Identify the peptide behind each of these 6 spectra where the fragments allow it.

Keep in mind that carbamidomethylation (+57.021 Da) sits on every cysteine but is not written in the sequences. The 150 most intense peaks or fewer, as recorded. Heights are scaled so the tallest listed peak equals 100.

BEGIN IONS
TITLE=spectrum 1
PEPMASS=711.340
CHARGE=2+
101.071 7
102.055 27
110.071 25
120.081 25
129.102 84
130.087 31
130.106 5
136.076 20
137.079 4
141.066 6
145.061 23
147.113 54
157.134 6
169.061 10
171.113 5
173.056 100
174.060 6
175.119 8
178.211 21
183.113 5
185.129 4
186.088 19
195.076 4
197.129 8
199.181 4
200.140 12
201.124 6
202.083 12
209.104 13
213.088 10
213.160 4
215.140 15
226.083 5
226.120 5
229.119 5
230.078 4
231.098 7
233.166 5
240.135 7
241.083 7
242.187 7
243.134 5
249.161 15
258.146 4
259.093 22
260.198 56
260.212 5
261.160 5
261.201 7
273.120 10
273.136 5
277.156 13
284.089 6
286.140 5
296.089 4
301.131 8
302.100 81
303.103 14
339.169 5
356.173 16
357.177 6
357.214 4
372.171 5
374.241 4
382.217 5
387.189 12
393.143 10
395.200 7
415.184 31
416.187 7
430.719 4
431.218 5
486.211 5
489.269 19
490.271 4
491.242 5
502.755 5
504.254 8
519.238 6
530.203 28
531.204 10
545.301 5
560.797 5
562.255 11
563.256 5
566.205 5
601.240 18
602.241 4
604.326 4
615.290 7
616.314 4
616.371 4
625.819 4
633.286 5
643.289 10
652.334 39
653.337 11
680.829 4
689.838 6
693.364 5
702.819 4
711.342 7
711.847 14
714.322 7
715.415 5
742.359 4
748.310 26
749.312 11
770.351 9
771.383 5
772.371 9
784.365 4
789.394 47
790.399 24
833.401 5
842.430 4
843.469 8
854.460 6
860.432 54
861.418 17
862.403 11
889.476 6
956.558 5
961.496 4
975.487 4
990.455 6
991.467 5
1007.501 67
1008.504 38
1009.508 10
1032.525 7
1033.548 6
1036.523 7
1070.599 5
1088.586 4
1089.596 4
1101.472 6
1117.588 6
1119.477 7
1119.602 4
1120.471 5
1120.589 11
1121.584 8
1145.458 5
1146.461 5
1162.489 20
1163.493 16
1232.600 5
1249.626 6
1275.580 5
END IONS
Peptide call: (+42.01)-EEIFAHYNDLK as its M+1 isotope [99%]
Chemical formula: C65H93N15O21
Intensity explained: 45%
Assigned peaks:
immonium E	102.055
immonium H	110.071
immonium F	120.081
y1-H2O	129.102
y1-NH3	130.087
y1-H2O M+1	130.106
immonium Y	136.076
immonium Y M+1	137.079
y1	147.113
y2-H2O	242.187
y2	260.198
y2 M+1	261.201
int FAH	356.173
int FAH M+1	357.177
y3-H2O	357.214
int AHY	372.171
int YND	393.143
y6²⁺	395.200
y7²⁺	430.719
y7²⁺ M+1	431.218
int AHYN	486.211
y4	489.269
y4 M+1	490.271
y8²⁺	504.254
int FAHY	519.238
int HYND	530.203
int HYND M+1	531.204
y9²⁺	560.797
y10-H2O²⁺	616.314
y5	652.334
y5 M+1	653.337
y6-H2O	771.383
y6-NH3	772.371
y6	789.394
y6 M+1	790.399
y7	860.432
y8	1007.501
y8 M+1	1008.504
y8 M+2	1009.508
y9	1120.589
y9 M+1	1121.584
y10-NH3	1232.600
y10	1249.626

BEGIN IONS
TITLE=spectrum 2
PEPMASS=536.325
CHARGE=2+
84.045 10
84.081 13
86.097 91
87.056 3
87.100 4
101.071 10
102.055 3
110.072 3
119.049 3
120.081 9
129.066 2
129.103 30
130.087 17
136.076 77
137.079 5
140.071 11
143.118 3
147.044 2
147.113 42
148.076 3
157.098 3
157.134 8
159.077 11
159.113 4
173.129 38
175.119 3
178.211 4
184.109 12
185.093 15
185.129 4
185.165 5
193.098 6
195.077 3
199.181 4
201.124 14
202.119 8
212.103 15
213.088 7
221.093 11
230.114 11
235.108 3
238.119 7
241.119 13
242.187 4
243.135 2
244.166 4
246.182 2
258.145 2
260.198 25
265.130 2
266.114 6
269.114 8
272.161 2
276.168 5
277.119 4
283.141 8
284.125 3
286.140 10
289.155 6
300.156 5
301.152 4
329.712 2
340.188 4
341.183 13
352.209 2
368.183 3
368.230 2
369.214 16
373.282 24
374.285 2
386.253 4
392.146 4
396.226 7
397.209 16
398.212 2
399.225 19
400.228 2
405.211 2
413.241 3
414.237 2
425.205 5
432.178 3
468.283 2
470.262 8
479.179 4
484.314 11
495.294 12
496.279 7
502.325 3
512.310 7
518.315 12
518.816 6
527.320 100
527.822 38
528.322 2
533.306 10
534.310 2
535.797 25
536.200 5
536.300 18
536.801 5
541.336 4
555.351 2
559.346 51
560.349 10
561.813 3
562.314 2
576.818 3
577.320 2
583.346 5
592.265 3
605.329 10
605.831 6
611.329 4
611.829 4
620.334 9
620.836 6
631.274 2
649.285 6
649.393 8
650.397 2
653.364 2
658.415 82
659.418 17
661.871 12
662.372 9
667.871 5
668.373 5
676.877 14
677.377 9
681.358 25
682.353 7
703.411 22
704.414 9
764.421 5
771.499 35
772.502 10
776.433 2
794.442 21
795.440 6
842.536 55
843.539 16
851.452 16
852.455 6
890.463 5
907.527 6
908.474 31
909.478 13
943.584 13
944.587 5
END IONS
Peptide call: IN(+0.98)GILDALLK as its M+1 isotope [90%]
Chemical formula: C49H87N11O15
Intensity explained: 28%
Assigned peaks:
immonium K-NH3	84.081
immonium L/I	86.097
immonium L/I M+1	87.100
y1-H2O	129.103
y1-NH3	130.087
y1	147.113
a2	201.124
y2-H2O	242.187
a3	258.145
y2	260.198
b3-NH3	269.114
b3	286.140
int LDA	300.156
y3	373.282
y3 M+1	374.285
b4	399.225
b4 M+1	400.228
int ILDA	413.241
int ILDA M+1	414.237
a5	484.314
b5	512.310
y5-H2O	541.336
y5	559.346
y5 M+1	560.349
y8	842.536
y8 M+1	843.539

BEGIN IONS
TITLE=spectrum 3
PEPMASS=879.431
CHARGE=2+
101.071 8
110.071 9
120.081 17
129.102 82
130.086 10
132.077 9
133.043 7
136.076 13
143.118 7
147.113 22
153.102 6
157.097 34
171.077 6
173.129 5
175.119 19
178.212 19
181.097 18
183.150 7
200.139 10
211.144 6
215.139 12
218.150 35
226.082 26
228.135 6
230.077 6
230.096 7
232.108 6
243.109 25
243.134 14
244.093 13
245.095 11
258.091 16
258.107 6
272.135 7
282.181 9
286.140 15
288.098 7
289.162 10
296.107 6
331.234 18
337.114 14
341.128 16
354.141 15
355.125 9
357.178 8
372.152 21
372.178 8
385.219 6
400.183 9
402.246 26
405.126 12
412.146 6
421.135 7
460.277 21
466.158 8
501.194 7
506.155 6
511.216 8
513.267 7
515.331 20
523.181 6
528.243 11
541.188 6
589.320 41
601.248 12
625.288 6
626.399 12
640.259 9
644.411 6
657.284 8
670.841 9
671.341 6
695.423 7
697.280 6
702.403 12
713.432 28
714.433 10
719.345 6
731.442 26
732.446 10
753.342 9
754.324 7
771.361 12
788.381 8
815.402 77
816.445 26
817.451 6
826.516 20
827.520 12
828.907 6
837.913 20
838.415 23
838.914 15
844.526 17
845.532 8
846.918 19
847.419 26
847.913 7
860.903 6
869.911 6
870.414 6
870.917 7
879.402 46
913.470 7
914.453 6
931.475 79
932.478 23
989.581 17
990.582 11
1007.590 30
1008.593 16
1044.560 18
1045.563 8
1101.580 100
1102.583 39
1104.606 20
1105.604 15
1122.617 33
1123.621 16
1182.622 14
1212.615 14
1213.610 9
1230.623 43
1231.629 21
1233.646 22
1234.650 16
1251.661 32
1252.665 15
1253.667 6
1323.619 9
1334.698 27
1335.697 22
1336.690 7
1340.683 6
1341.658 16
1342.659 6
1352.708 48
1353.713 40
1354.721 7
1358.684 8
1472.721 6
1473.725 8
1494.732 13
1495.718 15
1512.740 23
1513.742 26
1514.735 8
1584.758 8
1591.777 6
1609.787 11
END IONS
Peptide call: (+42.01)-IEN(+0.98)QEGIDNIEEIAK [90%]
Chemical formula: C74H120N18O31
Intensity explained: 32%
Assigned peaks:
immonium Q	101.071
y1-H2O	129.102
y1-NH3	130.086
y1	147.113
y2-H2O	200.139
y2	218.150
int GID	286.140
y3	331.234
int NIE	357.178
a3	372.178
int GIDN	400.183
y4	460.277
y5	589.320
y12-H2O²⁺	670.841
y12-H2O²⁺ M+1	671.341
y6	702.403
y7	816.445
y7 M+1	817.451
y8-H2O	913.470
y8-NH3	914.453
y8	931.475
y8 M+1	932.478
y9	1044.560
y9 M+1	1045.563
y10	1101.580
y10 M+1	1102.583
y11-H2O	1212.615
y11-H2O M+1	1213.610
y11	1230.623
y11 M+1	1231.629
y12-H2O	1340.683
y12-NH3	1341.658
y12-NH3 M+1	1342.659
y12	1358.684
y13	1473.725
y14-H2O	1584.758

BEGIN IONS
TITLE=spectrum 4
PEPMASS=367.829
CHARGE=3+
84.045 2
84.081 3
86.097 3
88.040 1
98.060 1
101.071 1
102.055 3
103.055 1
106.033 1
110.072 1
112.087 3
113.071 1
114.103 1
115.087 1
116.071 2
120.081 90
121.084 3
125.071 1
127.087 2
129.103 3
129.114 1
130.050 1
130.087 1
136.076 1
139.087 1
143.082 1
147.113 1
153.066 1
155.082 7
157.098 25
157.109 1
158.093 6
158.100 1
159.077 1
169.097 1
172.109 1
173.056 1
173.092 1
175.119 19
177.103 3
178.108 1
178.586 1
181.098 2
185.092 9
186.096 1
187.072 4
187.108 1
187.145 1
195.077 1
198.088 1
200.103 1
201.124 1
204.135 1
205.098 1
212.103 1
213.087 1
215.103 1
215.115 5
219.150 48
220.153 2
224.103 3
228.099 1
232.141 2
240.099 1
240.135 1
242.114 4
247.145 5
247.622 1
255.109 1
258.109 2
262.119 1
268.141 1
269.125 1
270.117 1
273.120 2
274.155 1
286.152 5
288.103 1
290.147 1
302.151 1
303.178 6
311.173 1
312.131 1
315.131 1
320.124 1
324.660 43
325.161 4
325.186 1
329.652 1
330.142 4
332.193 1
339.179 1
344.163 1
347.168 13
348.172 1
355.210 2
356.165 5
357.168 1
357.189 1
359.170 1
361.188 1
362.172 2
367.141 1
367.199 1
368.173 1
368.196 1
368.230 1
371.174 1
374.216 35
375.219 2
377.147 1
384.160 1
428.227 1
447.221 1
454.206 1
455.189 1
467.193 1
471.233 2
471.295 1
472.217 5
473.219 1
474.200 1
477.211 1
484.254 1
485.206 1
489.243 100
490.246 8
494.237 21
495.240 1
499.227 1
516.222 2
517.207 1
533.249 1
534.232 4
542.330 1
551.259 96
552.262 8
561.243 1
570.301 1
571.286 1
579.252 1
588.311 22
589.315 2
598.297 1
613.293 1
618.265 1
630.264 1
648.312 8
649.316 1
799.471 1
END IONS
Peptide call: (+42.01)-NY(+79.97)LVN(+0.98)QAR as its M+1 isotope [75%]; or (+42.01)-N(+0.98)Y(+79.97)LVN(+0.98)QAR [10%]
The extra dalton could be deamidation or an isotope peak.
Assigned peaks, assuming the first:
immonium Q-NH3	84.045
immonium L/I	86.097
immonium Q	101.071
immonium R-NH3	112.087
immonium R	129.114
immonium Y	136.076
y1-H2O	157.109
y1-NH3	158.093
y1	175.119
y5-NH3²⁺	286.152
int N(+0.98)QA	315.131
y3-NH3	357.189
y3	374.216
y3 M+1	375.219
y4-H2O	471.233
y4-NH3	472.217
y4-NH3 M+1	473.219
y4	489.243
y4 M+1	490.246
y5-NH3	571.286
y5	588.311
y5 M+1	589.315

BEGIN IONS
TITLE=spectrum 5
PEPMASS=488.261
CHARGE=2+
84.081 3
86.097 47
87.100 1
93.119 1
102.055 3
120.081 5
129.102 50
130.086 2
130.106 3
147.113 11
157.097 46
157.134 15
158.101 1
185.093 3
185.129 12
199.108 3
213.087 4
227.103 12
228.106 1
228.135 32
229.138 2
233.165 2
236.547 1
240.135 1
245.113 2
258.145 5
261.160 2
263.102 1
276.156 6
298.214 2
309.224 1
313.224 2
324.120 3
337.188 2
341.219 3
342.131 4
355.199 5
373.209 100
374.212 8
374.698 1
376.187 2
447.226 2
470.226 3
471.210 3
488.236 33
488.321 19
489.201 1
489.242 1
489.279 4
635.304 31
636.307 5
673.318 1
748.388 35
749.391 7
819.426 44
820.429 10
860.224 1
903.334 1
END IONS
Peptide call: (+42.01)-LALFDPEK as its M+1 isotope [90%]
Chemical formula: C46H71N9O14
Intensity explained: 74%
Assigned peaks:
immonium K-NH3	84.081
immonium L/I	86.097
immonium L/I M+1	87.100
immonium E	102.055
immonium F	120.081
y1-H2O	129.102
y1-NH3	130.086
y1-H2O M+1	130.106
y1	147.113
int AL-CO	157.134
int DP-CO	185.093
int AL	185.129
int PE-CO	199.108
int DP	213.087
int PE	227.103
int PE M+1	228.106
int LF-CO	233.165
y2-H2O	258.145
int LF	261.160
int FD	263.102
y2	276.156
int DPE-H2O	324.120
int DPE	342.131
y3-H2O	355.199
y3	373.209
y3 M+1	374.212
y6²⁺	374.698
int LFD	376.187
int ALFD	447.226
y4-H2O	470.226
y4-NH3	471.210
int FDPE	489.201
y5	635.304
y5 M+1	636.307
y6	748.388
y6 M+1	749.391
y7	819.426
y7 M+1	820.429

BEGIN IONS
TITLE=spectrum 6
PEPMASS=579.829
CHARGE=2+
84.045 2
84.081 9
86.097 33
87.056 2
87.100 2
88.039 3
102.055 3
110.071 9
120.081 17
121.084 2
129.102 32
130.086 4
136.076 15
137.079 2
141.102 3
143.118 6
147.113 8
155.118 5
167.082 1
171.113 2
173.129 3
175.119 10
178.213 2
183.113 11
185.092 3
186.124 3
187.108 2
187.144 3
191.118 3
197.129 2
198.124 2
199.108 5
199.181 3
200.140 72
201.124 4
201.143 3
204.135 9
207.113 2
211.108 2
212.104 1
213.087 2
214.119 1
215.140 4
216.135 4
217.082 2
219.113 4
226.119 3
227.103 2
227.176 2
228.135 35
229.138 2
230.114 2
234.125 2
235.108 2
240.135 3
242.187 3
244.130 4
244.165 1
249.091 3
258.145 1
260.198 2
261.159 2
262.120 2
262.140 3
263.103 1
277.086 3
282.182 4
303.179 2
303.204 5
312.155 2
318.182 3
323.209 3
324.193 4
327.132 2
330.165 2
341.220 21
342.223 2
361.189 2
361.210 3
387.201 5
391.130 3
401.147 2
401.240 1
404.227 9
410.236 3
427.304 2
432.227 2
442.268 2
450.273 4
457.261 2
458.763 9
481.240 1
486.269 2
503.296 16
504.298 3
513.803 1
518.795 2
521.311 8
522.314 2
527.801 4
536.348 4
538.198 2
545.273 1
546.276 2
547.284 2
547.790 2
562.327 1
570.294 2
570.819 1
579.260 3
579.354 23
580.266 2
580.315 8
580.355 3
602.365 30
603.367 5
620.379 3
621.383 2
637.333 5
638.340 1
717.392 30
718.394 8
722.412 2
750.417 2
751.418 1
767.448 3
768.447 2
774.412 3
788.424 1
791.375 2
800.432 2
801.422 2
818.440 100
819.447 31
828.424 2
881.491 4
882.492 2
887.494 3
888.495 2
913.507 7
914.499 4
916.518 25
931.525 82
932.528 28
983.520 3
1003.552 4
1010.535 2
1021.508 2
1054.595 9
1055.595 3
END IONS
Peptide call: unknown

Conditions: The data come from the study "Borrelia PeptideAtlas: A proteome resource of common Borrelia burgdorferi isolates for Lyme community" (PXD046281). Organism(s): Borreliella burgdorferi. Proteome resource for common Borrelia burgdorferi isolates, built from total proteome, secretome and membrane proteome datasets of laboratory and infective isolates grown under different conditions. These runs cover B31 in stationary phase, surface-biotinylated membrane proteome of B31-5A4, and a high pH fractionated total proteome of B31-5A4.